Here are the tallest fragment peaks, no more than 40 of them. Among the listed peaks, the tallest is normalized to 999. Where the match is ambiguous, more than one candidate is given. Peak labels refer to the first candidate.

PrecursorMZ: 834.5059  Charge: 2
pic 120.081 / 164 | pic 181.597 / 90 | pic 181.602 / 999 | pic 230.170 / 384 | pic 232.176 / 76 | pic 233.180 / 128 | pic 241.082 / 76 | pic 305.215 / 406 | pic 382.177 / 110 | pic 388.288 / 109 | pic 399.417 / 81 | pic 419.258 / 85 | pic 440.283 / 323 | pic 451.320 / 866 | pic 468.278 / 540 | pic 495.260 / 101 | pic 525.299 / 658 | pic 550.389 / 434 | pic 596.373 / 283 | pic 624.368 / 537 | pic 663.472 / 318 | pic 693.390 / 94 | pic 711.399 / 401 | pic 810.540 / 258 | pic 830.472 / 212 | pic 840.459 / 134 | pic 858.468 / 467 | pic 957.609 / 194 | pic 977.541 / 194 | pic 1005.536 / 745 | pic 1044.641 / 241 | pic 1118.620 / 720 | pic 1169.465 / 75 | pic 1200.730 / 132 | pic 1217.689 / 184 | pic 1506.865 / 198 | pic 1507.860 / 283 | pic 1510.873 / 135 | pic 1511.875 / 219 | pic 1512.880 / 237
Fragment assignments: y1 +K(tmtpro) at 451.320, y2 +V at 550.389, y3 +L at 663.472, y4 +F at 810.540, y5 +F at 957.609, y6 +S at 1044.641, y8 +GV at 1200.730, b1 +(tmtpro)-Y at 468.278, b2 +G at 525.299, b3 +V at 624.368, b4 +S at 711.399, b5 +F at 858.468, b6 +F at 1005.536, b7 +L at 1118.620, b8 +V at 1217.689, b4-H2O at 693.390, b5-H2O at 840.459, a1 at 440.283, a3 at 596.373, a5 at 830.472, a6 at 977.541, int(SFF) at 382.177, int(SFFL) at 495.260, imm(F) at 120.081, cleaved tag at 305.215
Possible peptides:
1) (tmtpro)-YGVSFFLVK(tmtpro) | almost certain, 99%
Calculated mass: 1666.9944 Da; Intensity explained: 73%; Bonds covered: 8 of 8; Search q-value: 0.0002; Cleavage: one end was not made by the enzyme; Order not fixed by the main ion series: none

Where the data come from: Sample: Mus musculus. Recorded for this sample: multiplex: pooled TMTpro-16plex channels of mixed experimental conditions. The sample was digested using trypsin. Run on Orbitrap Eclipse, fragmented with HCD.